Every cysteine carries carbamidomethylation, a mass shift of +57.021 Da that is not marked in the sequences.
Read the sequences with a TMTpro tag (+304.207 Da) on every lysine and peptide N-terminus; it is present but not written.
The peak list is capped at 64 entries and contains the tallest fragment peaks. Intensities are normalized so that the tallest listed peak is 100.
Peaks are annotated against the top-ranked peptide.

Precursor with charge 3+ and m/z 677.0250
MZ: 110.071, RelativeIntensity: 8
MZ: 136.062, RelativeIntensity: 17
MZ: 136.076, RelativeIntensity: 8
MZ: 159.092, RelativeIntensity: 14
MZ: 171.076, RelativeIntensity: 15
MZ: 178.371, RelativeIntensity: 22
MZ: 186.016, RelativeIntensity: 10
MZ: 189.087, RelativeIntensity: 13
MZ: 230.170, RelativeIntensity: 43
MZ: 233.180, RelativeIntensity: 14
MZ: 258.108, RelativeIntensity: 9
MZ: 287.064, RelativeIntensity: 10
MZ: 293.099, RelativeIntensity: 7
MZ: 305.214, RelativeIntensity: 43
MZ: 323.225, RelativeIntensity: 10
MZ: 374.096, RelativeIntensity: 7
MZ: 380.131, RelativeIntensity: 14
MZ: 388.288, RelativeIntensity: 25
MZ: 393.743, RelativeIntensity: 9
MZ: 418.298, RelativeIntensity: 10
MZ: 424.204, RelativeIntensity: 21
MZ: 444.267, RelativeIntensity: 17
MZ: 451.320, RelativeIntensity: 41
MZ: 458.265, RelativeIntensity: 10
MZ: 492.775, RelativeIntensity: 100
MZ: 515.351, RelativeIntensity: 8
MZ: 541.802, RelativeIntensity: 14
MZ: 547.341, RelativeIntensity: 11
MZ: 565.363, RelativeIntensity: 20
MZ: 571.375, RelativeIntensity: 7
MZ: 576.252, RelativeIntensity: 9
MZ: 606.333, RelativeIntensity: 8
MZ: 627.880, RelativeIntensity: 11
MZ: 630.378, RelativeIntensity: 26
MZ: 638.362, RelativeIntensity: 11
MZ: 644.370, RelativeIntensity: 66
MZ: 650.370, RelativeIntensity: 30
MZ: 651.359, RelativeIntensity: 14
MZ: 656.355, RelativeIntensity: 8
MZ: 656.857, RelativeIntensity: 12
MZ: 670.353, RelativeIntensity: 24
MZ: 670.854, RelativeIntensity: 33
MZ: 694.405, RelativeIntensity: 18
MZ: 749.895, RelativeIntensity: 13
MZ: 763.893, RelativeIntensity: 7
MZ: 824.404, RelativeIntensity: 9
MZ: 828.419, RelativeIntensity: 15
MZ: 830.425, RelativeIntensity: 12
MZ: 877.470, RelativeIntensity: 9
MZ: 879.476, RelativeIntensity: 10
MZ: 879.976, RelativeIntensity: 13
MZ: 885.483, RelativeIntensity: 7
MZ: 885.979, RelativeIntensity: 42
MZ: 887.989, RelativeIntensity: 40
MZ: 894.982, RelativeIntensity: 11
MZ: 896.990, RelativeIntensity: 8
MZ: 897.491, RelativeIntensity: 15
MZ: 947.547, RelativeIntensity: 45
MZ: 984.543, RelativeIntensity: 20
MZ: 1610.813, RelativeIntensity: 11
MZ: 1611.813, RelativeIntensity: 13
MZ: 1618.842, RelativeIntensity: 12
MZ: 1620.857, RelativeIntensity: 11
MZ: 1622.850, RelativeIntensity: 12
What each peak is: 492.78 (b6-H3PO4(2+)); 644.37 (p-H3PO4(3+)); 947.55 (y6); 305.21 (tag ion); 451.32 (y1); 630.38 (b3); 565.36 (y2); 984.54 (b6-H3PO4); 694.41 (y3); 651.36 (y9-H3PO4(2+)); 458.27 (b5(2+)); 393.74 (b4(2+)); 515.35 (b2)
Best hit: PLDRES[+79.9663]PGVENK
Probability correct: 0.99
Modified residues: phosphorylation on S6
Mass error: -0.3 ppm
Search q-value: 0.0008
Protein's organism: Mus musculus
Measured neutral mass: 2028.053 Da
Residues the ladder does not order: P1-L2, P7-V9

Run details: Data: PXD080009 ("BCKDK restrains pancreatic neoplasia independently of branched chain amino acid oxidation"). Source organism: Mus musculus. Recorded for this sample: material: pancreas tissue; extract: phosphopeptide enrichment (Fe-NTA). Digested with trypsin. Tandem mass spectra were obtained on Orbitrap Fusion Lumos by means of HCD fragmentation.